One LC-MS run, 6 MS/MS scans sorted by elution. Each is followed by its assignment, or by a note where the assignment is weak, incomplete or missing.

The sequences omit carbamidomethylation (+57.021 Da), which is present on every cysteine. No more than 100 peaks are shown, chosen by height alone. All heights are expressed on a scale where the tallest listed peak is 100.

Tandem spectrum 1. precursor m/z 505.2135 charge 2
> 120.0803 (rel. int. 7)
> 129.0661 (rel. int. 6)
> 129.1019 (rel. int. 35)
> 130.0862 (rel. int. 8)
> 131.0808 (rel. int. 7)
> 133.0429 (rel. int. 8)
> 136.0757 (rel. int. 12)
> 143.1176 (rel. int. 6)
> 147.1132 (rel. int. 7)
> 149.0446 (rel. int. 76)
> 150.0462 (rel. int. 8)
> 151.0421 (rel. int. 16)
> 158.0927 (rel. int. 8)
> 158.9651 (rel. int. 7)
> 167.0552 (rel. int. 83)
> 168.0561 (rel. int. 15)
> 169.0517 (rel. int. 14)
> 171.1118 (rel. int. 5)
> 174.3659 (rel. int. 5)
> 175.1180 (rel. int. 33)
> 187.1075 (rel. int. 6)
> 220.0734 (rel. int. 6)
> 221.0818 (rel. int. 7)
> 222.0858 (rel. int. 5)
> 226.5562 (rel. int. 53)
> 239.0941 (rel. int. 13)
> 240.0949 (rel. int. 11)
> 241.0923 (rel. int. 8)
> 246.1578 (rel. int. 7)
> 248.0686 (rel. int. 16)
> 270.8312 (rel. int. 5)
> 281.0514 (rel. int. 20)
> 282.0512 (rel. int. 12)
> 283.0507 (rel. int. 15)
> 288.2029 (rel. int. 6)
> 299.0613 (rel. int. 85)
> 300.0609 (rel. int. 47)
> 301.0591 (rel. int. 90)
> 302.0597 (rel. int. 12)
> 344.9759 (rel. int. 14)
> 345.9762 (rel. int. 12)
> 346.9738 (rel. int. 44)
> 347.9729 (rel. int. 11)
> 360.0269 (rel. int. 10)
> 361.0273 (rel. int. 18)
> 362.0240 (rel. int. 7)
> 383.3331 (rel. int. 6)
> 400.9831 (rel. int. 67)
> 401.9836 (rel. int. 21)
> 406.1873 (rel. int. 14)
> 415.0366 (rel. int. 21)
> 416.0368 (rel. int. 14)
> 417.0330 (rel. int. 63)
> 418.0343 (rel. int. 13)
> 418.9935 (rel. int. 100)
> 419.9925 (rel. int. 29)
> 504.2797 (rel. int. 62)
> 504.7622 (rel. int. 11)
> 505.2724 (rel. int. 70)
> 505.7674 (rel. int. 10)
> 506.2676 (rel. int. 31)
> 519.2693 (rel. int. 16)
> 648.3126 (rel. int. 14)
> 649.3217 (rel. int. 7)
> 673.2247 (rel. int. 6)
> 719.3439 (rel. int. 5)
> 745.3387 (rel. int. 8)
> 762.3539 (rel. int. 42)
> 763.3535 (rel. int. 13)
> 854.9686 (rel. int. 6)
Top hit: SCNELCAR (confidence 0.90)
Formula: C37H64N14O15S2
Explained intensity: 12%
Order taken from the database: S1-C2
Fragment matches:
175.1180	y_1 +R
246.1578	y_2 +A
406.1873	y_3 +C
519.2693	y_4 +L
648.3126	y_5 +E
762.3539	y_6 +N
248.0686	b_2 +SC
158.0927	y_1-NH3
745.3387	y_6-NH3
220.0734	a_2
133.0429	imm(C(cam))
649.3217	y_5 M+1
763.3535	y_6 M+1

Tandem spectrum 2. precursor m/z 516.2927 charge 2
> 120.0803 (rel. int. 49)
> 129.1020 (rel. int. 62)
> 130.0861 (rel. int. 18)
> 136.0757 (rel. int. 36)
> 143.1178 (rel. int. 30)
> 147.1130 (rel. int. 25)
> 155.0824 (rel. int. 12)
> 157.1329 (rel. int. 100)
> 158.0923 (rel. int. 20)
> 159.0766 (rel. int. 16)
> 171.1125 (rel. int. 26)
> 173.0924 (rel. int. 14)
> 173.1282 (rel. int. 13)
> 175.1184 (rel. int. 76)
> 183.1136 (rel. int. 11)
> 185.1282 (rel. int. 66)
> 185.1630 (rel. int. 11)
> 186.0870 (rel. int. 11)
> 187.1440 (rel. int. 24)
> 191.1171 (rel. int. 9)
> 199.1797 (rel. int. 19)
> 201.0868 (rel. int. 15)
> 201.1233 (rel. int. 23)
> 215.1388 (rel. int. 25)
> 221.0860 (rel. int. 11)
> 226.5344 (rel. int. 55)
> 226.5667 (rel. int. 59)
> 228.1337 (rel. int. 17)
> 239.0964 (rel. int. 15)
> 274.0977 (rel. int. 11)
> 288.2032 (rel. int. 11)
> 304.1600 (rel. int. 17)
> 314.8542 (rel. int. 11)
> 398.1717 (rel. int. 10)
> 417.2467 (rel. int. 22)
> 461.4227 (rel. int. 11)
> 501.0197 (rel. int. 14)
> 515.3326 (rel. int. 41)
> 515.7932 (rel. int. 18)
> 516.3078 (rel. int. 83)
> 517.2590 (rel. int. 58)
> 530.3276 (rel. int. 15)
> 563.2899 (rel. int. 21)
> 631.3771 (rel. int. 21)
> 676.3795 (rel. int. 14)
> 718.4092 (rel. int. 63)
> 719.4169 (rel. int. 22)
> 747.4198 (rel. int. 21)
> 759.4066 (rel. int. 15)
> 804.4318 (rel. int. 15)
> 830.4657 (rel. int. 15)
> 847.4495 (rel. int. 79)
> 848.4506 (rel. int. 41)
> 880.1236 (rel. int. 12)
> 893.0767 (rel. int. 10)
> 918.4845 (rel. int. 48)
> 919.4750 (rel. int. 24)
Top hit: LAESTILER (confidence 0.99)
Formula: C44H78N12O16
Explained intensity: 37%
Order taken from the database: none
Fragment matches:
175.1184	y_1 +R
304.1600	y_2 +E
417.2467	y_3 +L
530.3276	y_4 +I
631.3771	y_5 +T
718.4092	y_6 +S
847.4495	y_7 +E
918.4845	y_8 +A
185.1282	b_2 +LA
158.0923	y_1-NH3
157.1329	a_2
719.4169	y_6 M+1
848.4506	y_7 M+1

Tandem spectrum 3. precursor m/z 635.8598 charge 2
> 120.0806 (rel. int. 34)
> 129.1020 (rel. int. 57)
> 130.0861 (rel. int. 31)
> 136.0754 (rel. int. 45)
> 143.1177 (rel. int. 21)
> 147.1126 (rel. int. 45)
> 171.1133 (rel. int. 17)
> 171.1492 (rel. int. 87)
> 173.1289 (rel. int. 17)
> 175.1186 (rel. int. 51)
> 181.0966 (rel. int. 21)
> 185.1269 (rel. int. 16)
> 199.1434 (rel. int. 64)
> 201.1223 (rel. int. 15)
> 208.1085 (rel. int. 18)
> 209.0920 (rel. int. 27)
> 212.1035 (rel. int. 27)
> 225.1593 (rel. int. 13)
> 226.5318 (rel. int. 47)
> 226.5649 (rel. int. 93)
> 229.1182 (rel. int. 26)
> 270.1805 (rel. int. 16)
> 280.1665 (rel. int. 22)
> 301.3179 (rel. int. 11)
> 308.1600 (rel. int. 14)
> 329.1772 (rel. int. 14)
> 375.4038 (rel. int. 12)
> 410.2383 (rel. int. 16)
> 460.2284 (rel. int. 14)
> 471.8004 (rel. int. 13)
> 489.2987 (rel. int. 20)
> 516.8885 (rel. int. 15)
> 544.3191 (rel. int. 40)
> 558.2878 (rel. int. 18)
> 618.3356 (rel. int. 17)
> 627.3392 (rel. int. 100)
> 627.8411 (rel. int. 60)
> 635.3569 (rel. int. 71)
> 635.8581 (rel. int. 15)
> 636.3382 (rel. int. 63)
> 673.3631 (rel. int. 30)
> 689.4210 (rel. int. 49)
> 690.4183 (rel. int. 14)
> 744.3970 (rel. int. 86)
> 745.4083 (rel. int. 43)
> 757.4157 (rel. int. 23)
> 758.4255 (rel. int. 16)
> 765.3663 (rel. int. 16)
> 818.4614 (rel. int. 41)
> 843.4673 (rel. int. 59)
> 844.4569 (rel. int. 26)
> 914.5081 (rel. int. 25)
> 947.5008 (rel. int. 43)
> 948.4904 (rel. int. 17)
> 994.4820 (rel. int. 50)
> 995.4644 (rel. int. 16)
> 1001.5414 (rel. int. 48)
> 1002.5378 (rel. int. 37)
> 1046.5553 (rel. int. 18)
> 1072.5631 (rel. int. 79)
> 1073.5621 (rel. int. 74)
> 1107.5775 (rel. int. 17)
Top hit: no peptide assigned

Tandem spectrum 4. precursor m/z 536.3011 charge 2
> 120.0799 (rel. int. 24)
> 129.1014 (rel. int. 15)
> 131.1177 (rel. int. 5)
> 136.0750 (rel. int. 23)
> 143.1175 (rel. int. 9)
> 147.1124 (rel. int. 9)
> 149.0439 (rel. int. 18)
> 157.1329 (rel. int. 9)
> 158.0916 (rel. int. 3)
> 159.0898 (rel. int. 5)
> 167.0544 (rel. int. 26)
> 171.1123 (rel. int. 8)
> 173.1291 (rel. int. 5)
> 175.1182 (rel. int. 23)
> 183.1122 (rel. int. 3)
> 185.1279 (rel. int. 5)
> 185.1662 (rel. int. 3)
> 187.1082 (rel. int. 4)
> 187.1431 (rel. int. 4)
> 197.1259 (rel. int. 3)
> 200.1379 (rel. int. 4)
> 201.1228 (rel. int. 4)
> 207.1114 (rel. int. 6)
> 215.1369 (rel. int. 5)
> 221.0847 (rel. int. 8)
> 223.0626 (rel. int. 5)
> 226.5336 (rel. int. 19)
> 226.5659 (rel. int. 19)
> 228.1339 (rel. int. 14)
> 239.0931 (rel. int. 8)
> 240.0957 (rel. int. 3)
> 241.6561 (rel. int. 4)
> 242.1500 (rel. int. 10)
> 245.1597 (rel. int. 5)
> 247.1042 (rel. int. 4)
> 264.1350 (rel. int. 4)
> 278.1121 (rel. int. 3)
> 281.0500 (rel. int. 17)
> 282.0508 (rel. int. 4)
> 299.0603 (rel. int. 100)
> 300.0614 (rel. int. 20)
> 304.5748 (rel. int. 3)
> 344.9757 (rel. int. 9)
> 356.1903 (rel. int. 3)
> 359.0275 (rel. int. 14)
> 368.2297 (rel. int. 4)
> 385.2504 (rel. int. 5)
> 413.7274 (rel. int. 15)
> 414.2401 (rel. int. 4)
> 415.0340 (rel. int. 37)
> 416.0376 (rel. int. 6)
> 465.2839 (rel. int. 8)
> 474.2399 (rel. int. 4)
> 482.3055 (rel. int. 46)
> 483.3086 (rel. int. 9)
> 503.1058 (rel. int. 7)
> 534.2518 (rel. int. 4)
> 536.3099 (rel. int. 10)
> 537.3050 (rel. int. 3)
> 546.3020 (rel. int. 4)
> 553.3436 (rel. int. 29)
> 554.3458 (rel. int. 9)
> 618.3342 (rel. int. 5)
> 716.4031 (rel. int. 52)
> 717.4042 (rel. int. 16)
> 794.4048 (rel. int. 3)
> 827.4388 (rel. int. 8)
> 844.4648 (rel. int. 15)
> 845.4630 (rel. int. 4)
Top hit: unknown

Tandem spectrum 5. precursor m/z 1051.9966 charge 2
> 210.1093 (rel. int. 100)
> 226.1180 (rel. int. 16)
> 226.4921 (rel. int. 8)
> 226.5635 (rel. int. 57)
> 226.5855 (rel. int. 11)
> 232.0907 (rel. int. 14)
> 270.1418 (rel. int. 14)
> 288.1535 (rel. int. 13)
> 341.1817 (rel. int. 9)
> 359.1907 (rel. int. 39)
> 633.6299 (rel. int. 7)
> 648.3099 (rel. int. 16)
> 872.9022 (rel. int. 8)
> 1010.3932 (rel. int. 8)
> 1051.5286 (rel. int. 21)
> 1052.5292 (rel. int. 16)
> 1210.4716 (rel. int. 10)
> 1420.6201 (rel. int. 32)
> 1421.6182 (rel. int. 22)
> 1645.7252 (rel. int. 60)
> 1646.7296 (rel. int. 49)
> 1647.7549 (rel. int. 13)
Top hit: TSVAVPQPIAESCN[Deamidated]ELCAR (confidence 0.90)
Formula: C86H143N25O32S2
Explained intensity: 54%
Order taken from the database: T1-V3, P6-Q7, P8-I9, A10-E11, S12-N14, E15-R19
Fragment matches:
648.3099	y_5
1010.3932	y_8 +SCN[Deamidated]
1210.4716	y_10 +AE
1420.6201	y_12 +PI
1645.7252	y_14 +PQ
872.9022	y_15++ +V
288.1535	b_3 +TSV
359.1907	b_4 +A
270.1418	b_3-H2O
341.1817	b_4-H2O
226.1180	internal-PQ
1421.6182	y_12 M+1
1646.7296	y_14 M+1

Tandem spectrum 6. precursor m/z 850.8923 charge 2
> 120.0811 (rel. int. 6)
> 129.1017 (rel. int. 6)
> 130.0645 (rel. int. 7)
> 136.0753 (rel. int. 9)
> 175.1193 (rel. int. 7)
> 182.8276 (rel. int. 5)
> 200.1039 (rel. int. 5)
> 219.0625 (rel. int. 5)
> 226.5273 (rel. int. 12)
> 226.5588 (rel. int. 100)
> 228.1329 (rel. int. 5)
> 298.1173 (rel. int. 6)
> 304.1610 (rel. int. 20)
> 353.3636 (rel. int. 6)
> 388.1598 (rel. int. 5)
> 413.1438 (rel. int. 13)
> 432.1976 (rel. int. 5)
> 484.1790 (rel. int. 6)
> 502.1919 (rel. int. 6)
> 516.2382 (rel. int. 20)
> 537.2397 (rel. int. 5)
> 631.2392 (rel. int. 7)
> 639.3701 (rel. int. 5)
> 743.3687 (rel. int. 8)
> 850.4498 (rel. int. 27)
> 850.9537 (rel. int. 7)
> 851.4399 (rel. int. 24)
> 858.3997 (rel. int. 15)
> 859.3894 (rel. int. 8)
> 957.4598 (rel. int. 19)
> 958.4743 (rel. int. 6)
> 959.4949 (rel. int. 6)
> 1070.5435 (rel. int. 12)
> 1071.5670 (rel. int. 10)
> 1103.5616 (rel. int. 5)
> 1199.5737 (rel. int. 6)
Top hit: not identified

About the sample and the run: Conditions of this sample: material: tomb wall material. The proteins underwent trypsin digestion. MS/MS on Orbitrap Exploris 480, fragmentation by HCD.